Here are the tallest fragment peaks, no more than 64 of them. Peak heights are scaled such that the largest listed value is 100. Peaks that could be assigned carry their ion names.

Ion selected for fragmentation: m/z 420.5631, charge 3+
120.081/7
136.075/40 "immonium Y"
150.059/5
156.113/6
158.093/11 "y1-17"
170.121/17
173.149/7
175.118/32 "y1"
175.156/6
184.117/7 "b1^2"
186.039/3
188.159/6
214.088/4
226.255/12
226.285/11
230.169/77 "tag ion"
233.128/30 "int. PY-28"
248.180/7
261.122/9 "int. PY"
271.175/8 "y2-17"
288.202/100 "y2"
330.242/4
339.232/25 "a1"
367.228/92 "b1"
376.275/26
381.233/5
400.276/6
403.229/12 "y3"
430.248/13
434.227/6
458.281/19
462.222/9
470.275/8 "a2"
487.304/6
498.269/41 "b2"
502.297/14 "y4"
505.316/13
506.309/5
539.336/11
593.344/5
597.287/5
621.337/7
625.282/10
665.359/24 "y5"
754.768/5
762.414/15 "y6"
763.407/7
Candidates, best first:
1) [+229.1629]-HMPYVDLR (0.99)
Modifications: a TMT 6/10/11-plex tag on the N-terminus
Elemental formula: C54[13C]4H91N14[15N]O14S
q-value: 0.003
Protein's organism: Homo sapiens
Order not shown by the fragments: none

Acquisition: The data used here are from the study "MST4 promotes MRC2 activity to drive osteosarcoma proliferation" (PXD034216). Biological source: Homo sapiens. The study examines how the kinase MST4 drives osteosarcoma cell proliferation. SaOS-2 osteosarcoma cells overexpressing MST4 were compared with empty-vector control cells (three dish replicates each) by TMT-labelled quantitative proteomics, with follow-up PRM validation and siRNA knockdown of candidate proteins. Recorded for this sample: strain: SaOS-2; material: osteosarcoma cells; tmt mix: MST4 overexpression and empty vector control, three replicates each. The digestion used trypsin. Note that the data were acquired on Orbitrap Fusion with HCD fragmentation.